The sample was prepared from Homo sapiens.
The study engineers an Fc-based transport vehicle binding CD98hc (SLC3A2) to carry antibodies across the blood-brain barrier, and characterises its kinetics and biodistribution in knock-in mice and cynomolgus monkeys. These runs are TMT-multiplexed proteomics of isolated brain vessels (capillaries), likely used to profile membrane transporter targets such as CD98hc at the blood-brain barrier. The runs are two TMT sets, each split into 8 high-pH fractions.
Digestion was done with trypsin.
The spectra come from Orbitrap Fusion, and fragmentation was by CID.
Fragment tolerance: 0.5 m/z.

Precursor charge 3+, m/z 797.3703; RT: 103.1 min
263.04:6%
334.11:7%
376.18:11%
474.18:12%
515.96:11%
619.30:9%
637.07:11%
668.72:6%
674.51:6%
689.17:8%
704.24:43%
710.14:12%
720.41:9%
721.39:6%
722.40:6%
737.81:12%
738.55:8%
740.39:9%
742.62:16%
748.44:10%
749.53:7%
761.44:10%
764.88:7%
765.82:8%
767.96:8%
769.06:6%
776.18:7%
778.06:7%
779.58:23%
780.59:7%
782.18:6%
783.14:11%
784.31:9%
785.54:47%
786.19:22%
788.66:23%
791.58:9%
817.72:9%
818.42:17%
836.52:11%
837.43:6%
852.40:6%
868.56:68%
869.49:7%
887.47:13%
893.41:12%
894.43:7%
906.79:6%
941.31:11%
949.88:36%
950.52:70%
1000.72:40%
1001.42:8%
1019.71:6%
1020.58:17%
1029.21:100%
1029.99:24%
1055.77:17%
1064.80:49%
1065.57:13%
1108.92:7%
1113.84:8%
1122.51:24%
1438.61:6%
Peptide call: FDAGTYTC[Carbamidomethyl]TTLEHGFSQTVVR (very high)
Mods: carbamidomethylation on C8
Precursor error: -4.9 ppm
Backbone bonds with an ion: 13 of 20
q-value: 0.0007
From protein: Semaphorin-3G (SEMA3G, Q9NS98)
Residues: 648-668
Species: Homo sapiens
Precursor neutral mass: 2389.089 Da
Residues whose order the peaks leave open: L11-E12, S16-R21
Annotated peaks: b2 (263.04); b3 (334.11); y4 or b5-H2O (474.18); y9(2+) (515.96); y11(2+) (637.07); y6 (689.17); y19-H2O(3+) (704.24); y19(3+) (710.14); y13(2+) (737.81); b13-H2O(2+) (740.39); y20(3+) (748.44); b14(2+) (778.06); parent-H2O(3+) (791.58); y14(2+) (817.72); y7 (836.52); y7+i (837.43); y15(2+) (868.56); y8 (893.41); y8+i (894.43); y16(2+) (949.88); y17(2+) (1000.72); y18(2+) (1029.21); y19(2+) (1064.80); y20(2+) (1122.51)